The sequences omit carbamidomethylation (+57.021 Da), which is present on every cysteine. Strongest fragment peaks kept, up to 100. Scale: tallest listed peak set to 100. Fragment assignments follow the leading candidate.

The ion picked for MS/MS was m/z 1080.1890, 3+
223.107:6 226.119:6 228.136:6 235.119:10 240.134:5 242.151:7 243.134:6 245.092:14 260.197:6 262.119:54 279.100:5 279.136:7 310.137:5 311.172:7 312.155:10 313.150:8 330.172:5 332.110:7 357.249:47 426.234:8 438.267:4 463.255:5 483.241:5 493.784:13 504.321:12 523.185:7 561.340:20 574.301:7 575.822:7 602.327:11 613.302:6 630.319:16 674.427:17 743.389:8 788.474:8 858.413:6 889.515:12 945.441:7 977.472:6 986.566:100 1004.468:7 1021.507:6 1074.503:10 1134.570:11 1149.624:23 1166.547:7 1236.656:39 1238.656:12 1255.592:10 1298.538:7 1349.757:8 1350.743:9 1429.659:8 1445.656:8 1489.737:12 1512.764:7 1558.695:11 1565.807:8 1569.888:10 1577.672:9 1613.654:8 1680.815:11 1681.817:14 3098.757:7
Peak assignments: 228.136: int(NL), 235.119: int(PH), 243.134: int(EL), 245.092: b2-NH3, 260.197: y2, 262.119: b2, 313.150: int(PTN), 332.110: int(DSE), 357.249: y3, 426.234: int(PTNL), 493.784: y9^2, 504.321: y4, 523.185: b4-NH3, 561.340: y5, 674.427: y6, 743.389: int(PHFTFL), 788.474: y7, 889.515: y8, 986.566: y9, 1074.503: precursor-NH3^3, 1149.624: y10, 1236.656: y11, 1298.538: b10, 1349.757: y12, 1558.695: b12, 1565.807: y14, 1680.815: y15, 1681.817: y15 13C
Possible sequences: {"FNYDFEPHFTFLDSELSYPTNLGFPLK": "99%"}
Modified residues: none; Chemical formula: C156H212N32O44; Monoisotopic mass: 3237.5335 Da; Mass error: +3.6 ppm; Cleavages seen: 15 of 26; Stretches of unproven order: F1-N2, Y3-T10, F11-L12, S14-E15, L26-K27

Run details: Digestion of the proteins employed trypsin. Analysis was carried out on Q Exactive HF.